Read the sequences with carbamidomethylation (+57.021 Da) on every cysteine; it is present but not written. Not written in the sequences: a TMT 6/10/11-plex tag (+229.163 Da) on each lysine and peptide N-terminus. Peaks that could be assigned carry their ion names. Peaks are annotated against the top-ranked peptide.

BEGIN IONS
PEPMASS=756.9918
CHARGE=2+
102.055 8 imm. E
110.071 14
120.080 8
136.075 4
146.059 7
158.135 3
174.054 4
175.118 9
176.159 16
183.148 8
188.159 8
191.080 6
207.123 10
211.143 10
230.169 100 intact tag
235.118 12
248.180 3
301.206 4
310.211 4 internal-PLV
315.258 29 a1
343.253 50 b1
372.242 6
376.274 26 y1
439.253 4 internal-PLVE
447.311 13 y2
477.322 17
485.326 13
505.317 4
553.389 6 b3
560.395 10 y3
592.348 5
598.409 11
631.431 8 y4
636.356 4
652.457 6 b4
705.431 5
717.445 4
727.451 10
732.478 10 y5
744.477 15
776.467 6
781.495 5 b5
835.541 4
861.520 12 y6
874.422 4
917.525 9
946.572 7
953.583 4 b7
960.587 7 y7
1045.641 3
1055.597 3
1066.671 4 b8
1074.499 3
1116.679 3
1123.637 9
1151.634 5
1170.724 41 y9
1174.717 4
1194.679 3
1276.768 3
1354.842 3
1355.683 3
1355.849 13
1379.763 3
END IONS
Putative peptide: LPLVETALAK
How sure: confident, 99%
Next best: none found
Mods: only the fixed ones
Monoisotopic mass: 1511.9693 Da
Error: -0.1 ppm
Explained intensity: 53%
Bonds covered: 8 of 9
Precursor neutral mass: 1511.969 Da
Stretches of unproven order: P2-L3

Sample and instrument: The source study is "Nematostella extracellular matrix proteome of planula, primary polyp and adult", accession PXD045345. Sampled organism(s): Nematostella vectensis. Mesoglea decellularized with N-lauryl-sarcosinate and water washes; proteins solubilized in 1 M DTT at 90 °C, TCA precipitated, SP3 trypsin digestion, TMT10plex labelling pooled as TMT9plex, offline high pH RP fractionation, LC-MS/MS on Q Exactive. Digestion protease: trypsin. Instrument for these spectra: Q Exactive.